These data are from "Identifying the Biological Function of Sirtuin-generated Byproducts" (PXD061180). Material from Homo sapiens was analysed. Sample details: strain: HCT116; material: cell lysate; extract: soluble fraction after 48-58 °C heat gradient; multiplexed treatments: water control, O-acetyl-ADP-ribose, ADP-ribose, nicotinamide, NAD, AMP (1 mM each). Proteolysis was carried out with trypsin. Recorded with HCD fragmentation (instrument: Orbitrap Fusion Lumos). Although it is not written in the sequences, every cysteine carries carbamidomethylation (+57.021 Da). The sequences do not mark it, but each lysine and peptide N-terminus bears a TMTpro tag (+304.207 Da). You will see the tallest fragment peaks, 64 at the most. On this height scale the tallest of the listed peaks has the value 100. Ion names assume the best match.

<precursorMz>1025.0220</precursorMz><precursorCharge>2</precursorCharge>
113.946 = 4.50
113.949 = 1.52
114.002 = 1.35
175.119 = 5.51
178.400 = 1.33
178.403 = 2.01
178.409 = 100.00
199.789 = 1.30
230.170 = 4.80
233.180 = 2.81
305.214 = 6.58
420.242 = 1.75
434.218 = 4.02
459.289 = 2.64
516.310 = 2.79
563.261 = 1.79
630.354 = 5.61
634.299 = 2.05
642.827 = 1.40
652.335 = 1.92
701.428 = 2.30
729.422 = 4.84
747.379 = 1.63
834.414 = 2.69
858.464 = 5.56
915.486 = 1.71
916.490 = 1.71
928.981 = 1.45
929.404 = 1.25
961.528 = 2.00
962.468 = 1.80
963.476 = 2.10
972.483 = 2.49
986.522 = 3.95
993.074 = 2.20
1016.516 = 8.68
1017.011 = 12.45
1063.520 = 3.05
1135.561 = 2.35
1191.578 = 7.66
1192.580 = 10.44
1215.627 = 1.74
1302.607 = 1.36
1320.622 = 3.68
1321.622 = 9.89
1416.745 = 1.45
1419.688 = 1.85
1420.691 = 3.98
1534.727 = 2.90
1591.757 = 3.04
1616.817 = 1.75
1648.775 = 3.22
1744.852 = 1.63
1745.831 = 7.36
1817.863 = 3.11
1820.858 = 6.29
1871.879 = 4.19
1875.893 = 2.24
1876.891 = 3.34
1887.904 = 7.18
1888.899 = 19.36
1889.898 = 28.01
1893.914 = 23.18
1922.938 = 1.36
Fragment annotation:
ion	m/z
y1 +R	175.119
y3 +QM	434.218
y4 +E	563.261
y5 +A	634.299
y6 +L	747.379
y7 +S	834.414
y8 +Q	962.468
y9 +T	1063.520
y11 +GA	1191.578
y12 +E	1320.622
y13 +V	1419.688
b2 +PG	459.289
b3 +G	516.310
b4 +N	630.354
b5 +V	729.422
b6 +E	858.464
b7 +G	915.486
b8 +A	986.522
b10 +TQ	1215.627
y12-H2O	1302.607
a5	701.428
p-NH3(2+)	1016.516
tag ion	305.214
b7 iso1	916.490
y8 iso1	963.476
p-NH3(2+) iso1	1017.011
y11 iso1	1192.580
Possible sequences:
1) PGGNVEGATQSLAEQMR (prob. 99%)
Modifications: only the fixed ones
Calculated monoisotopic mass: 2048.0281 Da
Explained intensity: 29%
Protein's organism: Homo sapiens
Measured neutral mass: 2048.029 Da
Stretches of unproven order: P1-G2, Q15-M16